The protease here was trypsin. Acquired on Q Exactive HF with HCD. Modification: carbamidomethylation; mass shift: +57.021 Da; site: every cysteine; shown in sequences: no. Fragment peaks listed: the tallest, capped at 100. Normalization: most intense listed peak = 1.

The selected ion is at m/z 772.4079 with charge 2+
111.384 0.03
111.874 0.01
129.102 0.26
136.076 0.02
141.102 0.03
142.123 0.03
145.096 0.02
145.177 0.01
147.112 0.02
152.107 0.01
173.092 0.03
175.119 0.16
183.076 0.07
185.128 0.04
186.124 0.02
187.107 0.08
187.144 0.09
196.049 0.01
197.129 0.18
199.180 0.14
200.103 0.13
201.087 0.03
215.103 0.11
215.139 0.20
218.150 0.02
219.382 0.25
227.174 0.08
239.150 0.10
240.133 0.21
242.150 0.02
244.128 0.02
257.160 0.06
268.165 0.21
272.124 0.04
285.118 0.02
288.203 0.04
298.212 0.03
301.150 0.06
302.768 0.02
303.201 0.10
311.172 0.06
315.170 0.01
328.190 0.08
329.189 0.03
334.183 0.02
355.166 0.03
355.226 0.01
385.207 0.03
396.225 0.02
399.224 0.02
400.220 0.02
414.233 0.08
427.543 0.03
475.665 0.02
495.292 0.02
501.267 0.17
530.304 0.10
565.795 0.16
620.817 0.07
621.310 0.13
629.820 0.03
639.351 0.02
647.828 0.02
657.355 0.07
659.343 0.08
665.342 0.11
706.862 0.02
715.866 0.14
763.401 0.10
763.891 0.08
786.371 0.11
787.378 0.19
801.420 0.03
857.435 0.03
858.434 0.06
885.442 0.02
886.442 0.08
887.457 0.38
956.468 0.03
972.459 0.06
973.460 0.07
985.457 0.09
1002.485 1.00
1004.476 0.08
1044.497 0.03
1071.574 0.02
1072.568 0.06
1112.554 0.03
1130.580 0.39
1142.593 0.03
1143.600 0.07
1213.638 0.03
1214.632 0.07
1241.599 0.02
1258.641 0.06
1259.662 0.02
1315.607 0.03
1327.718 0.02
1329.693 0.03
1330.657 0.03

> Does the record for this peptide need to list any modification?
Yes, the peptide carries deamidation on N6.

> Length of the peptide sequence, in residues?
Length: 13 residues.

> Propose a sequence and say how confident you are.
LTAQKN(+0.98)DLENQLR 99%

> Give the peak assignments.
145.096: internal TA-28
173.092: internal TA
175.119: y1
187.144: a2
197.129: b2-18
200.103: internal AQ
215.139: b2
242.150: internal QL
244.128: internal KN(+0.98)
257.160: internal QK
268.165: b3-18
288.203: y2
301.150: internal TAQ
396.225: b4-18
414.233: b4
530.304: y4
565.795: y9(2+)
620.817: y10-18(2+)
621.310: y10-17(2+)
629.820: y10(2+)
639.351: b6-18
657.355: b6
659.343: y5
665.342: y11(2+)
706.862: y12-18(2+)
715.866: y12(2+)
763.401: precursor-18(2+)
763.891: precursor-17(2+)
887.457: y7
985.457: y8-17
1002.485: y8
1130.580: y9
1258.641: y10